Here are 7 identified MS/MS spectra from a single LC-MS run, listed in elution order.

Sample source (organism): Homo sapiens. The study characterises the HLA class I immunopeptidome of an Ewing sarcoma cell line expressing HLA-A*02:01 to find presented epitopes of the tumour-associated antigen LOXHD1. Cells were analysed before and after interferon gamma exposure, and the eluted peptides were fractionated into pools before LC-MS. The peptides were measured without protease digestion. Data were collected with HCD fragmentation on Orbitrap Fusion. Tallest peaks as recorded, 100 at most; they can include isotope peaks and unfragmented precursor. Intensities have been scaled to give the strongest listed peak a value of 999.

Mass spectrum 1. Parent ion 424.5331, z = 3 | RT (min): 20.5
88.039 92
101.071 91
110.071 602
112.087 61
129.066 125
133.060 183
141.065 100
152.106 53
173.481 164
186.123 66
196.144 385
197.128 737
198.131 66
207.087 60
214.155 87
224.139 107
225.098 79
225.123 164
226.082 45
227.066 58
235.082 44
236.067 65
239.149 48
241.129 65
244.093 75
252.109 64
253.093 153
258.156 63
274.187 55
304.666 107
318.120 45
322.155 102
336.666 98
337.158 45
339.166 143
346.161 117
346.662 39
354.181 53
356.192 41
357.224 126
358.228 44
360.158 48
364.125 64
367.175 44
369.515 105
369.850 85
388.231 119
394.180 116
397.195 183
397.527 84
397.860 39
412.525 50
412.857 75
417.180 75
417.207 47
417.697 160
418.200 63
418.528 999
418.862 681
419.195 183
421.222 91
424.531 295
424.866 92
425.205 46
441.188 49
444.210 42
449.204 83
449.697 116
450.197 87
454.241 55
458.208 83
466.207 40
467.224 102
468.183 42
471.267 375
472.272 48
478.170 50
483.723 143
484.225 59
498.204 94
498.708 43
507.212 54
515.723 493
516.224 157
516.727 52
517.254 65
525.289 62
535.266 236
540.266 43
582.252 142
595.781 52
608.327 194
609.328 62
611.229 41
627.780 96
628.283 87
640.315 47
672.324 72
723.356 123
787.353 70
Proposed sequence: QLDQDHNVRM(ox), probability 0.99
Elemental formula: C50H82N18O19S; Cleavages seen: 7 of 9; Protein match: Remodeling and spacing factor 1 (RSF1, Q96T23); Species: Homo sapiens
Peak labels: 418.528 precursor-H2O³⁺ | 418.862 precursor-H2O³⁺ 13C | 110.071 imm(H) | 515.723 y8²⁺ | 471.267 y4-CH4SO | 424.531 precursor³⁺ | 535.266 y4 | 608.327 y5-CH4SO | 419.195 precursor-H2O³⁺ 13C2 | 225.123 b2-NH3 | 516.224 y8²⁺ 13C | 253.093 DH internal | 483.723 y8-CH4SO²⁺ | 339.166 b3-H2O | 582.252 b5-H2O | 357.224 y3-CH4SO | 723.356 y6-CH4SO | 394.180 y6²⁺ | 449.697 y7-NH3²⁺ | 304.666 y5-CH4SO²⁺ | 224.139 b2-H2O | 322.155 y2 | 467.224 b4-H2O | 336.666 y5²⁺ | 88.039 imm(D) | 424.866 precursor³⁺ 13C | 101.071 a1 | 421.222 y3 | 450.197 y7-NH3²⁺ 13C | 214.155 a2 | 458.208 y7²⁺ | 449.204 y7-H2O²⁺ | 225.098 DH-CO internal | 244.093 DQ internal | 417.180 b7-H2O²⁺ | 672.324 y5 | 787.353 y6 | 517.254 y4-H2O | 252.109 HN internal | 258.156 y2-CH4SO | 609.328 y5-CH4SO 13C | 112.087 imm(R-NH3) | 484.225 y8-CH4SO²⁺ 13C | 507.212 y8-NH3²⁺ | 516.727 y8²⁺ 13C2 | 472.272 y4-CH4SO 13C | 360.158 b6-H2O²⁺ | 358.228 y3-CH4SO 13C | 466.207 DHNV internal

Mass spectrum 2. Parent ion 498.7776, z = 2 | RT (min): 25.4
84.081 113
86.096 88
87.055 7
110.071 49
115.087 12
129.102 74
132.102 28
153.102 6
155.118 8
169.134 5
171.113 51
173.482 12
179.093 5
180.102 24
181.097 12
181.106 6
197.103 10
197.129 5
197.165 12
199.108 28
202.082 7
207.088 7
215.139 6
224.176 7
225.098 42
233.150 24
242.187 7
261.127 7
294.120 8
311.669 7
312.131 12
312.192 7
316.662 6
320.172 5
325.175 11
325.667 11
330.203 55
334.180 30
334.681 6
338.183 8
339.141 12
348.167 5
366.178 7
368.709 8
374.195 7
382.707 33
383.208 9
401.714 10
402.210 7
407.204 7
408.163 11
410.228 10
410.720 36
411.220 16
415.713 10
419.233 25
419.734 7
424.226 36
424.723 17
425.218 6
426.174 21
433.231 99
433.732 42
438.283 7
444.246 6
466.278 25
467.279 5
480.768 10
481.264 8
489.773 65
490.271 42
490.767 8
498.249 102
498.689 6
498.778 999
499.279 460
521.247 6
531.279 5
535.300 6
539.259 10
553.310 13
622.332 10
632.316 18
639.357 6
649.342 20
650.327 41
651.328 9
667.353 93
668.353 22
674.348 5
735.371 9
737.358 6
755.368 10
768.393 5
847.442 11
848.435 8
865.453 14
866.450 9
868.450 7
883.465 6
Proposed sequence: KLSHSNPTI, probability 0.99
Elemental formula: C43H73N13O14; Cleavages seen: 7 of 8; Protein match: THO complex subunit 2 (THOC2, Q8NI27); Species: Homo sapiens
Peak labels: 498.778 precursor²⁺ | 499.279 precursor²⁺ 13C | 84.081 imm(K-NH3) | 433.231 b8²⁺ | 667.353 b6 | 86.096 imm(L/I) | 489.773 precursor-H2O²⁺ | 330.203 y3 | 171.113 PT-CO internal | 110.071 imm(H) | 433.732 b8²⁺ 13C | 225.098 SH internal | 490.271 precursor-H2O²⁺ 13C | 650.327 b6-NH3 | 424.226 b8-H2O²⁺ | 382.707 b7²⁺ | 334.180 b6²⁺ | 132.102 y1 | 199.108 PT internal | 466.278 b4 | 233.150 y2 | 668.353 b6 13C | 426.174 SHSN internal | 649.342 b6-H2O | 424.723 b8-H2O²⁺ 13C | 865.453 b8 | 553.310 b5 | 339.141 HSN internal | 312.131 SHS internal | 181.097 PT-H2O internal | 847.442 b8-H2O | 325.175 b6-H2O²⁺ | 325.667 b6-NH3²⁺ | 755.368 y7 | 197.103 SH-CO internal | 866.450 b8 13C | 651.328 b6-NH3 13C | 383.208 b7²⁺ 13C | 294.120 SHS-H2O internal | 338.183 LSH internal | 848.435 b8-NH3 | 312.192 b3-NH3 | 374.195 b7-NH3²⁺ | 242.187 b2 | 438.283 a4 | 868.450 y8 | 87.055 imm(N) | 202.082 SN internal | 207.088 SH-H2O internal | 224.176 b2-H2O | 535.300 b5-H2O | 425.218 LSHS internal | 215.139 y2-H2O | 334.681 b6²⁺ 13C | 444.246 y4 | 639.357 a6 | 737.358 y7-H2O | 467.279 b4 13C | 320.172 LSH-H2O internal | 531.279 y5

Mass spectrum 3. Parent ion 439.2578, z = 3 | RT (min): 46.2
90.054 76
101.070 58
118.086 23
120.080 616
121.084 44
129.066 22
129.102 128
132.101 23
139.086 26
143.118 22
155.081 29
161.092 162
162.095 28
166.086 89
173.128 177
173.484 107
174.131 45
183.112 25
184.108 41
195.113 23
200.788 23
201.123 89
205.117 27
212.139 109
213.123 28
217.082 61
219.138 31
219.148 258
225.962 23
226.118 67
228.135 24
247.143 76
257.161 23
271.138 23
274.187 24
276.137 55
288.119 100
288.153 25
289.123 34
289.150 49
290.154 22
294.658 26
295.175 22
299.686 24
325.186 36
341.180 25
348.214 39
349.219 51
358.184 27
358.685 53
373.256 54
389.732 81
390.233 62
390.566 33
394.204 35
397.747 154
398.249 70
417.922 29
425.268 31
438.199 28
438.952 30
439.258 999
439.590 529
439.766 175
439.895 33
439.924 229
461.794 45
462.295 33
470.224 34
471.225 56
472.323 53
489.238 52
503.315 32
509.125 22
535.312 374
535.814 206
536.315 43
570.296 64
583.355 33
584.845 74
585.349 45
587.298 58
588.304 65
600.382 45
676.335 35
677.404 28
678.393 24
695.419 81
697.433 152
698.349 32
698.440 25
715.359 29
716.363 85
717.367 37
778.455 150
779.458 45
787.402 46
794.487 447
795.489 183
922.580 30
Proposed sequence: FVM(ox)KPPQVVRV, probability 0.99
Elemental formula: C61H102N16O14S; Cleavages seen: 10 of 10; Protein match: Eukaryotic translation initiation factor 2 subunit 2 (EIF2S2, P20042); Species: Homo sapiens
Peak labels: 439.258 precursor³⁺ | 120.080 imm(F) | 439.590 precursor³⁺ 13C | 794.487 y7 | 535.312 y9²⁺ | 219.148 a2 | 439.924 precursor³⁺ 13C2 | 535.814 y9²⁺ 13C | 795.489 y7 13C | 397.747 y7²⁺ | 697.433 y6 | 247.143 b2 | 584.845 y10²⁺ | 398.249 y7²⁺ 13C | 226.118 PQ internal | 390.233 y10³⁺ | 101.070 imm(Q) | 276.137 M(ox)K internal | 373.256 y3 | 472.323 y4 | 349.219 y6²⁺ | 585.349 y10²⁺ 13C | 600.382 y5 | 461.794 y8²⁺ | 121.084 imm(F) 13C | 536.315 y9²⁺ 13C2 | 325.186 PQV internal | 462.295 y8²⁺ 13C | 583.355 y5-NH3 | 390.566 y10³⁺ 13C | 503.315 y9-CH4SO²⁺ | 922.580 y8 | 417.922 precursor-CH4SO³⁺ | 677.404 PPQVVR internal | 698.440 y6 13C | 228.135 QV internal | 274.187 y2 | 118.086 y1 | 195.113 PP internal | 257.161 y2-NH3

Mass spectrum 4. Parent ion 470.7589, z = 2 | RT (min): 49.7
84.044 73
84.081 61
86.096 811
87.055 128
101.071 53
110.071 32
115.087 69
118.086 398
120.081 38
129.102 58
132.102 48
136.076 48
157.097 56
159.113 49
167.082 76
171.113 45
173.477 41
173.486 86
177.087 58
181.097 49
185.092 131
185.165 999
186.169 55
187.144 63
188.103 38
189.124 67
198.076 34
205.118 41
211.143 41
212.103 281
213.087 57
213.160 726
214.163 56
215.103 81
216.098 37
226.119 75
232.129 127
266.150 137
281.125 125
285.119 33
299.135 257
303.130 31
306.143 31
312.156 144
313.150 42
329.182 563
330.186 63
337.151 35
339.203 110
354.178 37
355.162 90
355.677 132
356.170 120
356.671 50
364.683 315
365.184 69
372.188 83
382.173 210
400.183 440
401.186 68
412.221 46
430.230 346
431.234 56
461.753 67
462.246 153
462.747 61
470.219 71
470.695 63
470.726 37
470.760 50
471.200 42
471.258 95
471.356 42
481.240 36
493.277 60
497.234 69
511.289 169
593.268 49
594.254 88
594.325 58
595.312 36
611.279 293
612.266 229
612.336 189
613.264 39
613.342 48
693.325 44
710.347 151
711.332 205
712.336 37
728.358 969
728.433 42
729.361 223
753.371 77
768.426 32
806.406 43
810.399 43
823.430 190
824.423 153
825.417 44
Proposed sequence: VLPSNTPNV, probability 0.99
Elemental formula: C41H69N11O14; Cleavages seen: 5 of 8; Protein match: Centromere protein C (CENPC, Q03188); Species: Homo sapiens
Peak labels: 185.165 a2 | 728.358 y7 | 86.096 imm(L/I) | 213.160 b2 | 329.182 y3 | 400.183 PSNT internal | 118.086 y1 | 430.230 y4 | 611.279 PSNTPN internal | 212.103 PN internal | 299.135 PSN internal | 729.361 y7 13C | 711.332 y7-NH3 | 823.430 b8 | 612.336 b6 | 511.289 b5 | 824.423 y8-NH3 | 462.246 precursor-NH3²⁺ | 710.347 y7-H2O | 312.156 y3-NH3 | 185.092 PS internal | 87.055 imm(N) | 232.129 y2 | 281.125 PSN-H2O internal | 215.103 y2-NH3 | 167.082 PS-H2O internal | 497.234 PSNTP internal | 401.186 PSNT internal 13C | 461.753 precursor-H2O²⁺ | 330.186 y3 13C | 462.747 precursor-NH3²⁺ 13C | 493.277 b5-H2O | 594.325 b6-H2O | 157.097 PS-CO internal | 214.163 b2 13C | 431.234 y4 13C | 186.169 a2 13C | 470.760 precursor²⁺ | 613.342 b6 13C | 412.221 y4-H2O | 806.406 b8-NH3 | 313.150 NTP internal | 211.143 LP internal | 188.103 NT-CO internal | 216.098 NT internal | 712.336 y7-NH3 13C | 595.312 b6-NH3 | 285.119 SNT-H2O internal | 303.130 SNT internal

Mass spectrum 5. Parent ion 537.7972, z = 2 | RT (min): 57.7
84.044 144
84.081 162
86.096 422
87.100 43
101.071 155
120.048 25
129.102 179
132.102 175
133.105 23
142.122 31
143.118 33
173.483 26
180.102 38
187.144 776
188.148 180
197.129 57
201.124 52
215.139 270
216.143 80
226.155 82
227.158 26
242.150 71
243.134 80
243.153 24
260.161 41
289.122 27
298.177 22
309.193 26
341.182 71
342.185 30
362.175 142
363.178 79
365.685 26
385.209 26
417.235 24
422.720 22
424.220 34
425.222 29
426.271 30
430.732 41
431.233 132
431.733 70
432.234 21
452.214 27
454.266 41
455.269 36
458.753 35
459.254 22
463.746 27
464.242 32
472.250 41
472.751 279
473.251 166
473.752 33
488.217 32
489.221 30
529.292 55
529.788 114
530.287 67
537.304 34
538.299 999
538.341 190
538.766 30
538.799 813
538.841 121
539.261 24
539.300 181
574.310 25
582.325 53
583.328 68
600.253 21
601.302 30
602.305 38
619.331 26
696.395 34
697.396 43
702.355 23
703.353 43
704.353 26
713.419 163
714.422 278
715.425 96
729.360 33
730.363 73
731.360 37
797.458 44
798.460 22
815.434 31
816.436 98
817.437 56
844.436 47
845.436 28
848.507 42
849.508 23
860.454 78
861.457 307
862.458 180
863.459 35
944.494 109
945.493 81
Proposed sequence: TIM(ox)PKDIQL, probability 0.99
Elemental formula: C47H83N11O15S; Cleavages seen: 5 of 8
Peak labels: 187.144 a2 | 86.096 imm(L/I) | 215.139 b2 | 188.148 a2 13C | 132.102 y1 | 713.419 y6 | 84.081 imm(K-NH3) | 101.071 imm(Q) | 84.044 imm(Q-NH3) | 362.175 b3 | 243.134 y2-NH3 | 216.143 b2 13C | 860.454 y7 | 341.182 PKD internal | 242.150 y2-H2O | 197.129 b2-H2O | 582.325 PKDIQ internal | 87.100 imm(L/I) 13C | 454.266 PKDI internal | 430.732 y7²⁺ | 260.161 y2 | 472.250 b8²⁺ | 696.395 y6-NH3 | 488.217 M(ox)PKD internal | 815.434 b7 | 342.185 PKD internal 13C | 243.153 y2-H2O 13C | 133.105 y1 13C | 702.355 b6 | 298.177 b3-CH4SO

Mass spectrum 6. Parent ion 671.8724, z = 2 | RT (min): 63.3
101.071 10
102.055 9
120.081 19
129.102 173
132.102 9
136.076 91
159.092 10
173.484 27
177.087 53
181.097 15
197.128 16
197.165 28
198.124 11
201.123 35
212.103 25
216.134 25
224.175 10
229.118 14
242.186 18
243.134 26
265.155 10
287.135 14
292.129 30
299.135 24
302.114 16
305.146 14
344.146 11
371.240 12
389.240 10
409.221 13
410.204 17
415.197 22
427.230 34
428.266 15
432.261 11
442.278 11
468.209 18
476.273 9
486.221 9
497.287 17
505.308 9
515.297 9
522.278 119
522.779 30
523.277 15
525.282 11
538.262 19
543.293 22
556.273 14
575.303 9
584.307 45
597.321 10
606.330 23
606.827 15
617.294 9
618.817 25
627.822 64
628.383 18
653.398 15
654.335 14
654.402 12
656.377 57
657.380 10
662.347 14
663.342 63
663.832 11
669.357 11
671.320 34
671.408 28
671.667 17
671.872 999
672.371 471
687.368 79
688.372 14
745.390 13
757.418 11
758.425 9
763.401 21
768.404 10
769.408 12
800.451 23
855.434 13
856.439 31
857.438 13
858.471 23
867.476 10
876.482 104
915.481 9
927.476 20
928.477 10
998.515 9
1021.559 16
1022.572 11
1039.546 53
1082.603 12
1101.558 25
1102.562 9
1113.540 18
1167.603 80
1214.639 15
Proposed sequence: KLWDIPNSKEI, probability 0.99
Elemental formula: C62H99N15O18; Cleavages seen: 9 of 10; Protein match: U3 small nucleolar RNA-associated protein 15 homolog (UTP15, Q8TED0); Species: Homo sapiens
Peak labels: 671.872 precursor²⁺ | 672.371 precursor²⁺ 13C | 687.368 y6 | 656.377 b5 | 243.134 y2-H2O | 1101.558 y9 | 606.330 b10²⁺ | 800.451 y7 | 543.293 b4 | 628.383 a5 | 242.186 b2 | 1214.639 y10 | 428.266 b3 | 606.827 b10²⁺ 13C | 688.372 y6 13C | 1082.603 b9 | 525.282 b4-H2O | 669.357 y6-H2O | 657.380 b5 13C | 159.092 imm(W) | 389.240 y3 | 224.175 b2-H2O | 867.476 b7 | 597.321 b10-H2O²⁺ | 515.297 a4 | 1102.562 y9 13C | 132.102 y1 | 915.481 y8 | 476.273 y4 | 102.055 imm(E)

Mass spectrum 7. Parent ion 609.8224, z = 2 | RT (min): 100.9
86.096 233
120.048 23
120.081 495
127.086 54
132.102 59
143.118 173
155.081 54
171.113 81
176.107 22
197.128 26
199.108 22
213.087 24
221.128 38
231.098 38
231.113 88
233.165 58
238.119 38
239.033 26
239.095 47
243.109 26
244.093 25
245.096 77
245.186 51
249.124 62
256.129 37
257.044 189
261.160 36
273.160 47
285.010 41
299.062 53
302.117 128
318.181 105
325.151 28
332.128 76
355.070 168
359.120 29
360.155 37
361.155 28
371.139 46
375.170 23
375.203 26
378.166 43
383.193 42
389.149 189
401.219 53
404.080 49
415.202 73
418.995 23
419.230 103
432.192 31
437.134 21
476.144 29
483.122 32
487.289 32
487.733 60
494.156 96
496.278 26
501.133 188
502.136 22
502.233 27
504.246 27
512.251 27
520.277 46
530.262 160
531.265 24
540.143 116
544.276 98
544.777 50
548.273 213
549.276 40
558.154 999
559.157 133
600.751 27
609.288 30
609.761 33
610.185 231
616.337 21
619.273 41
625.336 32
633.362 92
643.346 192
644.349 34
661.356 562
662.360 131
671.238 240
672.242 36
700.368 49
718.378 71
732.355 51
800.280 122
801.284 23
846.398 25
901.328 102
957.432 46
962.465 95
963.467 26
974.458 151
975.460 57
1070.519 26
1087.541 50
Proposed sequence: FLNEDLNQLI, probability 0.99
Elemental formula: C55H87N13O18; Cleavages seen: 8 of 9; Protein match: Nucleolar complex protein 3 homolog (NOC3L, Q8WTT2); Species: Homo sapiens
Peak labels: 120.081 imm(F) | 86.096 imm(L/I) | 974.458 b8 | 132.102 y1 | 233.165 a2 | 975.460 b8 13C | 245.186 y2 | 732.355 b6 | 1087.541 b9 | 957.432 b8-NH3 | 619.273 b5 | 261.160 b2 | 487.289 y4 | 504.246 b4 | 375.203 b3 | 1070.519 b9-NH3 | 846.398 b7